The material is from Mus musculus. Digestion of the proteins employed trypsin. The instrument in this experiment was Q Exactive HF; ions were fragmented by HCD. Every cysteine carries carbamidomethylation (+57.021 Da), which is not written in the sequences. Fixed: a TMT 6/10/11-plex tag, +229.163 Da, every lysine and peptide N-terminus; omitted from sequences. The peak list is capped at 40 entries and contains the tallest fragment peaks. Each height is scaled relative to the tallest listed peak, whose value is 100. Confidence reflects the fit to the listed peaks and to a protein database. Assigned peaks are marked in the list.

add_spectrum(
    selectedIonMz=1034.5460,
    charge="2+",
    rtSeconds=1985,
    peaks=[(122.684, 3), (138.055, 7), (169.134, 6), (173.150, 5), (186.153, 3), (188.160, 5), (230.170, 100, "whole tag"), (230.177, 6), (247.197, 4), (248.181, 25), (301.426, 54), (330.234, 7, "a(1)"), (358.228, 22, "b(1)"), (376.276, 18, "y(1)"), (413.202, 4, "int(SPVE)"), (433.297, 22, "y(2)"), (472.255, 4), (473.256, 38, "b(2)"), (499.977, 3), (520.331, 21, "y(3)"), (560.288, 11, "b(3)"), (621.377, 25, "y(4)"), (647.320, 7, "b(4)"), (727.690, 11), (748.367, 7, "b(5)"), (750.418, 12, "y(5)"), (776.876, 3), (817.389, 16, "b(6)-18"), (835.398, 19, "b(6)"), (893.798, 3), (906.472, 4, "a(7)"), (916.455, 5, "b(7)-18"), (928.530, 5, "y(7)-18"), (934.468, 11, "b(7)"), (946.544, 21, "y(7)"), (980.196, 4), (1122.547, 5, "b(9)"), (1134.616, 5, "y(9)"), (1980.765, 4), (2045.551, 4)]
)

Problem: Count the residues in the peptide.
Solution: Residue count: 16.

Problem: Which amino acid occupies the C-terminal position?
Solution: K, lysine.

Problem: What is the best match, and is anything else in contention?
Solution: QDSSTSVTSPVETSGK
Reliability: 0.99

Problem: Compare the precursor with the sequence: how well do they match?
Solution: The mass error is +1.8 ppm, as the calculated m/z is 1034.5441.